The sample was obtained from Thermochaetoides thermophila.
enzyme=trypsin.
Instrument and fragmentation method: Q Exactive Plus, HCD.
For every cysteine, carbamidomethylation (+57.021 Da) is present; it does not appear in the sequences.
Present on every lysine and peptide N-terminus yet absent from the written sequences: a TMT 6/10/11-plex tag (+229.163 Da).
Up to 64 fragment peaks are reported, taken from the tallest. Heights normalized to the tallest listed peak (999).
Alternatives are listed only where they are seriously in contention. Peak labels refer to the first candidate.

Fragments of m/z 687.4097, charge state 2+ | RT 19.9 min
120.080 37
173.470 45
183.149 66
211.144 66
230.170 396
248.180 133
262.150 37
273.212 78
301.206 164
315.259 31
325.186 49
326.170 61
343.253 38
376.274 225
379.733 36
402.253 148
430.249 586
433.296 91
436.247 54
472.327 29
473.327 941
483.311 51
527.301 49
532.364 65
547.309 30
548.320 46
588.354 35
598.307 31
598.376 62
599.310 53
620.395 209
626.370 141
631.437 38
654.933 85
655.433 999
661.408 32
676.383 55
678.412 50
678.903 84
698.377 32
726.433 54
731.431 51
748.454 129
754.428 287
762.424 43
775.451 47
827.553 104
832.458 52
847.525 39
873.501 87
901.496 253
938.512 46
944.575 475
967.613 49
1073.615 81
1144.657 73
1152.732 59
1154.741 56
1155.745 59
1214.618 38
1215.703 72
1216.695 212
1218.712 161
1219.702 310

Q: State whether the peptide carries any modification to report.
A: None.

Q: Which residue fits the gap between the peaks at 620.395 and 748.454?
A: Taking the difference yields 128.059, in agreement with glutamine (Q), residue mass 128.059.

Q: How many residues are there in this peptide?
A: 8 residues long.

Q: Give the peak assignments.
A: [(376.27, "y1 +K"), (473.33, "y2 +P"), (620.40, "y3 +F"), (748.45, "y4 +Q"), (847.53, "y5 +V"), (944.58, "y6 +P"), (1073.62, "y7 +E"), (301.21, "b1 +A"), (430.25, "b2 +E"), (527.30, "b3 +P"), (626.37, "b4 +V"), (754.43, "b5 +Q"), (901.50, "b6 +F"), (731.43, "y4-NH3"), (273.21, "a1"), (402.25, "a2"), (598.38, "a4"), (726.43, "a5"), (873.50, "a6"), (678.41, "prec-H2O^2"), (678.90, "prec-NH3^2"), (325.19, "int. PVQ"), (326.17, "int. EPV"), (120.08, "immonium F"), (230.17, "tag ion")]

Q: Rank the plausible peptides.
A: AEPVQFPK
Est. probability: 0.99

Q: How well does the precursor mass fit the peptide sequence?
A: Compared with the calculated m/z (687.4133), the error amounts to -5.2 ppm.

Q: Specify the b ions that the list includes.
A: b1, b2, b3, b4, b5 and b6.

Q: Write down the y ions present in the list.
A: y1, y2, y3, y4, y5, y6 and y7.